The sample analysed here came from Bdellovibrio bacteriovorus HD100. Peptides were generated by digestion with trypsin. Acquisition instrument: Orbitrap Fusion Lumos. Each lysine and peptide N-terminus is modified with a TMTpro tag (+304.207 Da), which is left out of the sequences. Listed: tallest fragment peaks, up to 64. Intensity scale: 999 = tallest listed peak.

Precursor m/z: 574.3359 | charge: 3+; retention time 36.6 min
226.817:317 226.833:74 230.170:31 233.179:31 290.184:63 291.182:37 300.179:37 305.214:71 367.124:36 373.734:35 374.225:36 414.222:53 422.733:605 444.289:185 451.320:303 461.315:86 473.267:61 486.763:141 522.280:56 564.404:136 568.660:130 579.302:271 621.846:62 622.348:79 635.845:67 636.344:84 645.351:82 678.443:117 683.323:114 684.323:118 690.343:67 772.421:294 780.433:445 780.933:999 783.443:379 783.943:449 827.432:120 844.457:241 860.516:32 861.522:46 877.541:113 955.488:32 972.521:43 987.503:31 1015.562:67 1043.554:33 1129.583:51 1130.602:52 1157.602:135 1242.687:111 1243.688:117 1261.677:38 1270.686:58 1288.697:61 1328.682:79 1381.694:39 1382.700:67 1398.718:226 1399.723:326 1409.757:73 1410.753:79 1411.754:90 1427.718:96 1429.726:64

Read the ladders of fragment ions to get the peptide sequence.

With a charge of 3+, the precursor at m/z 574.3359 amounts to 1719.986 Da as a neutral molecule.

The y-ion series, read from the C-terminus, with a start of 19.018 (water plus a proton):
y1 451.320: +432.302 = K(+304.21)
y2 564.404: +113.084 = L/I
y3 678.443: +114.039 = N
y5 877.541: +199.098 = possibly A + Q (order not shown)
End of the y ladder to MH+: 843.45 = a gap, left open

b ladder, starting at 1.007 for a proton, read from the N-terminus:
b1 461.315: +460.308 = R with the terminal +304.21
b ion 844.457: +383.142 = a gap, left open
b ion 972.521: +128.064 = Q
b ion 1043.554: +71.033 = A
b ion 1157.602: +114.048 = N
b ion 1270.686: +113.084 = L/I
From the end of the b ladder to the whole peptide (MH+, less water): 432.30 = K(+304.21)

So far the sequence reads R(383.142 Da)QANLK, with masses in place of the unread parts. L stands for leucine or isoleucine, which have the same mass.

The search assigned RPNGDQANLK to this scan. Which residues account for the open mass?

- PNGD: calculated 383.144, observed 383.142
Its calculated mass is 1719.988 Da, and the precursor gives 1719.986.

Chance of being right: 99%
Annotation:
- 422.733: b5(2+)
- 451.320: y1
- 579.302: b8(2+)
- 844.457: b5
- 486.763: b6(2+)
- 564.404: y2
- 1157.602: b8
- 568.660: parent-NH3(3+)
- 827.432: b5-NH3
- 1243.688: a9 isotope
- 678.443: y3
- 877.541: y5
- 1242.687: a9
- 461.315: b1
- 636.344: b9(2+) isotope
- 622.348: y9-H2O(2+) isotope
- 305.214: intact tag
- 1015.562: a7
- 635.845: b9(2+)
- 621.846: y9-H2O(2+)
- 1270.686: b9
- 522.280: b7(2+)
- 414.222: b5-NH3(2+)
- 972.521: b6
- 1043.554: b7
- 955.488: b6-NH3
- 860.516: y5-NH3